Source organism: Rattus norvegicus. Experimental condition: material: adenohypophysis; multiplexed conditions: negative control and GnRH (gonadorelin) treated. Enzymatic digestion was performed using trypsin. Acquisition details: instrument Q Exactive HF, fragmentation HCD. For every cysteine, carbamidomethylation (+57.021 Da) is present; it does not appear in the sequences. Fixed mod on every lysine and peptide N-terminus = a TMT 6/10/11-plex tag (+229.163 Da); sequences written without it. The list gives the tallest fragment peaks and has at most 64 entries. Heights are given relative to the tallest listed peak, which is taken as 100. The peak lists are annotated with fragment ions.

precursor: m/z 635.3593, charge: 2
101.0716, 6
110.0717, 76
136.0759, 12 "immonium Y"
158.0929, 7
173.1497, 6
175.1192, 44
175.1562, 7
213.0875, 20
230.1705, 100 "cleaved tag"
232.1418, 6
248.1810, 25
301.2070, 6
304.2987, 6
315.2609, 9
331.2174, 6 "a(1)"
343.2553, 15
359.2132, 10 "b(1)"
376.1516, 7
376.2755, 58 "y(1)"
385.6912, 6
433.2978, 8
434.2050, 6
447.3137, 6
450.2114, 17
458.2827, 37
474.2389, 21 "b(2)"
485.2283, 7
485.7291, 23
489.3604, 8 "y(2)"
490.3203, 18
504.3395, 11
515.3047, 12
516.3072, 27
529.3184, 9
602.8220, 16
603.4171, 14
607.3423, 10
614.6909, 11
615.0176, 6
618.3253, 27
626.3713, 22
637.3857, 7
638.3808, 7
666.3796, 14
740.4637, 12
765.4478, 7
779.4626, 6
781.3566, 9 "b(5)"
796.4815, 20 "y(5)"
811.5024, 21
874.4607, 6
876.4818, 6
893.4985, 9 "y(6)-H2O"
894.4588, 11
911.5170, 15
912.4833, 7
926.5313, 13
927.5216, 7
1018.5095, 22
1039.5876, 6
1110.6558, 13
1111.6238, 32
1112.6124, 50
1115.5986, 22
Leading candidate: EN[+0.9840]SGYLK, 95%
Calculated mass: 1268.7018 Da; Mass error: +1.8 ppm; Intensity explained: 24%; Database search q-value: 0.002; Source protein: Mitochondrial import receptor subunit TOM70 (Tomm70, Q75Q39); Protein positions: 296-302; Protein's organism: Rattus norvegicus; Residues the ladder does not order: S3-Y5